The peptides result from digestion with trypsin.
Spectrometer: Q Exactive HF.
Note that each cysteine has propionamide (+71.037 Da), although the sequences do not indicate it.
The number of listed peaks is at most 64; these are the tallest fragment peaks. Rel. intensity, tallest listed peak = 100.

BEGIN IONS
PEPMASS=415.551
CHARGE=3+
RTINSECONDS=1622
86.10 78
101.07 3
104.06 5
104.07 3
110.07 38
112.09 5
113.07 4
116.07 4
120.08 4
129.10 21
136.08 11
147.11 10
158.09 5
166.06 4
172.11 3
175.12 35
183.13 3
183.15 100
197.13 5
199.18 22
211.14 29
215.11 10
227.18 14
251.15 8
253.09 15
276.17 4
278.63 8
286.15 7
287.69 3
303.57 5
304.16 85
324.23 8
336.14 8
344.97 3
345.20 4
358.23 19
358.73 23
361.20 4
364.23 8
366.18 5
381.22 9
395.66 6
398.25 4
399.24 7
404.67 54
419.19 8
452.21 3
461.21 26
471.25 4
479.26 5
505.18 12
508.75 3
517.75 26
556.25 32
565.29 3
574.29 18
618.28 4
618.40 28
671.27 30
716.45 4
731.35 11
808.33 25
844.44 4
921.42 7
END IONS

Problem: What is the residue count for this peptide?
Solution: The peptide has 10 residues.

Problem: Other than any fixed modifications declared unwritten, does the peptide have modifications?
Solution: Negative.

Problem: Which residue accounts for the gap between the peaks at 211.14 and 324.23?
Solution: Taking the difference yields 113.09, in agreement with leucine or isoleucine (L/I), residue mass 113.08.

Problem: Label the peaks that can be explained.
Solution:
* 86.10 = imm L/I
* 110.07 = imm H
* 112.09 = imm R-17
* 158.09 = y1-17
* 175.12 = y1
* 183.15 = a2
* 199.18 = int IL-28
* 211.14 = b2
* 227.18 = int IL
* 251.15 = int LH
* 253.09 = int HD
* 278.63 = y4^2
* 286.15 = y2-18
* 287.69 = b5^2
* 304.16 = y2
* 324.23 = b3
* 336.14 = y5^2
* 345.20 = b6^2
* 364.23 = int LLH
* 366.18 = int LHD
* 395.66 = y6-18^2
* 404.67 = y6^2
* 419.19 = y3
* 452.21 = y7-18^2
* 461.21 = y7^2
* 471.25 = b8^2
* 479.26 = int LLHD
* 505.18 = int HDHD
* 508.75 = y8-18^2
* 517.75 = y8^2
* 556.25 = y4
* 565.29 = y9-18^2
* 574.29 = y9^2
* 671.27 = y5
* 808.33 = y6
* 921.42 = y7

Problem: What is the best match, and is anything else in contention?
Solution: PILLHDHDER - 99%

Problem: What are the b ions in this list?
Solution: b2, b3, b5, b6 and b8.